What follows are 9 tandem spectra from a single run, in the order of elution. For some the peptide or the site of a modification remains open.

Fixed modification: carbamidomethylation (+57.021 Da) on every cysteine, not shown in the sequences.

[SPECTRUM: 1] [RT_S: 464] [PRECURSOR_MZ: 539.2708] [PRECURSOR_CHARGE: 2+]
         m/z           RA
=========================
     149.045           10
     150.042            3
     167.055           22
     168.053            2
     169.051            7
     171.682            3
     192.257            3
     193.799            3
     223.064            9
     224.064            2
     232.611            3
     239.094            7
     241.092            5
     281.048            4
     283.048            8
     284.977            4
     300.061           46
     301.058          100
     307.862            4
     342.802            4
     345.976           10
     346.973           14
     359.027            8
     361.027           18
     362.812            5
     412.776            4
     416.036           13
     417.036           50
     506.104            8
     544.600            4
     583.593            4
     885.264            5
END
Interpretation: none found

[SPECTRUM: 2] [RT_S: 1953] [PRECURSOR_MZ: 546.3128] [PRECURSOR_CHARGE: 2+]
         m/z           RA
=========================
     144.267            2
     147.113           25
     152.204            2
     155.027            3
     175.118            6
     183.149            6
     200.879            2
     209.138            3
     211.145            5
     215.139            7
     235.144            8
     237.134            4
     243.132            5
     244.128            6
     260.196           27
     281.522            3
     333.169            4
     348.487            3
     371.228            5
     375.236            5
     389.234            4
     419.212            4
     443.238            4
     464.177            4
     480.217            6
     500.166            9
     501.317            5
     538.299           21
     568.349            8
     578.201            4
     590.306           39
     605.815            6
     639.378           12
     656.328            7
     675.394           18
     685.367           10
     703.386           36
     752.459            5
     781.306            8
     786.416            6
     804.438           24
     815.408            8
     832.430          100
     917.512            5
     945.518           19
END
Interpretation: RASGAFIELK (0.80)
Fragment matches: 832.43 = b8+; 590.31 = b6+; 703.39 = b7+; 260.20 = y2+; 147.11 = y1+; 804.44 = a8+; 945.52 = b9+; 675.39 = a7+; 685.37 = b7-H2O+; 815.41 = b8-NH3+; 215.14 = internal-IE-CO; 243.13 = internal-IE; 917.51 = y9-H2O+; 371.23 = y3-H2O+; 443.24 = b5+; 389.23 = y3+
Probable co-eluting peptide: HVNEEDGATFYVTR, 3+, precursor 546.59. Ions: 175.12 = y1+; 237.13 = b2+; 375.24 = y3+; 480.22 = b4+; 538.30 = y4+; 781.31 = b7+; 786.42 = y6+

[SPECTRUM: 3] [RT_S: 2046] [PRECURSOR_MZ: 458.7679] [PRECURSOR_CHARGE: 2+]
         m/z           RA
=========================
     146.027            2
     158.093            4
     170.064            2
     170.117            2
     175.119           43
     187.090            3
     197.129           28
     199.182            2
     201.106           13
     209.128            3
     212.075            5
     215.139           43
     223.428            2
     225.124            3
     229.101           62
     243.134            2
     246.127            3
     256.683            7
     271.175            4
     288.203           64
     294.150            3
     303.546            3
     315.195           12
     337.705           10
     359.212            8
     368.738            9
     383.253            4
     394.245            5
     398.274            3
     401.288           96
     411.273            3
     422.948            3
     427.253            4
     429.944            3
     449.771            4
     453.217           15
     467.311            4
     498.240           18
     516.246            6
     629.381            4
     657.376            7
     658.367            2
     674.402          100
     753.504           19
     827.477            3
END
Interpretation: unidentified

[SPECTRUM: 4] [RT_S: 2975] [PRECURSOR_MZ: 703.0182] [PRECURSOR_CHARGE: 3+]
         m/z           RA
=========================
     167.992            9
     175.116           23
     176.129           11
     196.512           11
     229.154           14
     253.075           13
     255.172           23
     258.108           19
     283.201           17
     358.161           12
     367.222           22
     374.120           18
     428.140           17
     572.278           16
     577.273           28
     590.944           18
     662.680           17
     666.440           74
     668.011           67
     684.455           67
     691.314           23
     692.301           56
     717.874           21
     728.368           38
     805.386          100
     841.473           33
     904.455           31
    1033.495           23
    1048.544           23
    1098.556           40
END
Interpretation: not identified

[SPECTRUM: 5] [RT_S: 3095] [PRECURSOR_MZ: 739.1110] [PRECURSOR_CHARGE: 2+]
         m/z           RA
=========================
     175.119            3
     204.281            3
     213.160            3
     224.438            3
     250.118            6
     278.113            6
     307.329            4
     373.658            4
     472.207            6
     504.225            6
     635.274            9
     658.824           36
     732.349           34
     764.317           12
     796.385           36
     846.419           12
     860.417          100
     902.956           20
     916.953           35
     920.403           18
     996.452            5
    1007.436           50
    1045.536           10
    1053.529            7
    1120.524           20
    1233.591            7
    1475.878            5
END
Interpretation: no confident match

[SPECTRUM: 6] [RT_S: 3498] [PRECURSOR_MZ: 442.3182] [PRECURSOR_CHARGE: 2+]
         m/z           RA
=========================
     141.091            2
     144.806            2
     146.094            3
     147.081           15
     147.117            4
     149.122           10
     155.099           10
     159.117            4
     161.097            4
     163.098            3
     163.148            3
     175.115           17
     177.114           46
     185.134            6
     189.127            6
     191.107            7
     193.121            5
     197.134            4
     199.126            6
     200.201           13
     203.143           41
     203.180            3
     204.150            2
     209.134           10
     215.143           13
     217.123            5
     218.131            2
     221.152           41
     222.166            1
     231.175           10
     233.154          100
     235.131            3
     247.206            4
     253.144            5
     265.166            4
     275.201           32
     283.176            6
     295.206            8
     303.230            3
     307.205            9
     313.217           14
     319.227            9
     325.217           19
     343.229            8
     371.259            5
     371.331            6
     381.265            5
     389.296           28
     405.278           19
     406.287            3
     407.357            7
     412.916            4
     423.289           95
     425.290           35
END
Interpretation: no confident match

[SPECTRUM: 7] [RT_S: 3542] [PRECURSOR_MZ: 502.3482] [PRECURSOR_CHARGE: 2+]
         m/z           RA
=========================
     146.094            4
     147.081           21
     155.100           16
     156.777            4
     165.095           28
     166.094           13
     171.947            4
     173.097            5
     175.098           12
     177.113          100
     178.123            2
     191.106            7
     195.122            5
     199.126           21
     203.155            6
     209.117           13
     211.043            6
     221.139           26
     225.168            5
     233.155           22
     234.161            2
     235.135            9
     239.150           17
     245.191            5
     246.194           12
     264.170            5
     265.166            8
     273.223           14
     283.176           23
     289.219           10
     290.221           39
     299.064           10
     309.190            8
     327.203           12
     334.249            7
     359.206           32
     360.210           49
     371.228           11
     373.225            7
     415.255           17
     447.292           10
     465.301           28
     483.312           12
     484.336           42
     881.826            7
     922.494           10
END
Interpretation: unknown

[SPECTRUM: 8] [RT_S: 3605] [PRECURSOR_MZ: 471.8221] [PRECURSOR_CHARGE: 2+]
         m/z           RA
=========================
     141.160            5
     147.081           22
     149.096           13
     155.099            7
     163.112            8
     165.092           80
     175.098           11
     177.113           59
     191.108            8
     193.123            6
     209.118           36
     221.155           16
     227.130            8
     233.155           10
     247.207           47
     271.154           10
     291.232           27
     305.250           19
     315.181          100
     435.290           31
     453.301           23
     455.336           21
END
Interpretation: not identified

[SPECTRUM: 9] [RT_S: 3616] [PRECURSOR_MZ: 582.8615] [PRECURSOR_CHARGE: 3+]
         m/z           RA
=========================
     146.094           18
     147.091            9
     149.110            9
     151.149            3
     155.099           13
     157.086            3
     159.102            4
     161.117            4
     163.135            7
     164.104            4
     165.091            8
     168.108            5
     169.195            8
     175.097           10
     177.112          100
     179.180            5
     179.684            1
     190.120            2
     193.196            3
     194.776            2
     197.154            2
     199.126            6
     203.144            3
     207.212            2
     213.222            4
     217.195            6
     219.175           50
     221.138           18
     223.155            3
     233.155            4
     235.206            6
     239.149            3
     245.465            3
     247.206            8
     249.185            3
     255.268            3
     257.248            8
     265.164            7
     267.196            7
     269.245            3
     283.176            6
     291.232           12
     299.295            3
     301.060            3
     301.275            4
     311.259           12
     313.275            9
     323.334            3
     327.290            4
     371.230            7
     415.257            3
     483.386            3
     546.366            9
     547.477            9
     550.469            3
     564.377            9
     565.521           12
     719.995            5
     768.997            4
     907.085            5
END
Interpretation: not identified

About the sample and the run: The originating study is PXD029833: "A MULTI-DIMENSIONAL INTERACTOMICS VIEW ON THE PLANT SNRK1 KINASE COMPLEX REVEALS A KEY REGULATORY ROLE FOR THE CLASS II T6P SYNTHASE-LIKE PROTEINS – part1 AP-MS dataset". The sample analysed here came from Arabidopsis thaliana. GSrhino tag affinity purification on IgG magnetic beads from total protein extracts (some with DSP cross-linking or digitonin, or TAP), on-bead or in-solution Trypsin/Lys-C digestion, label-free LC-MS/MS on LTQ Orbitrap Velos or Q Exactive. For digestion, trypsin was used.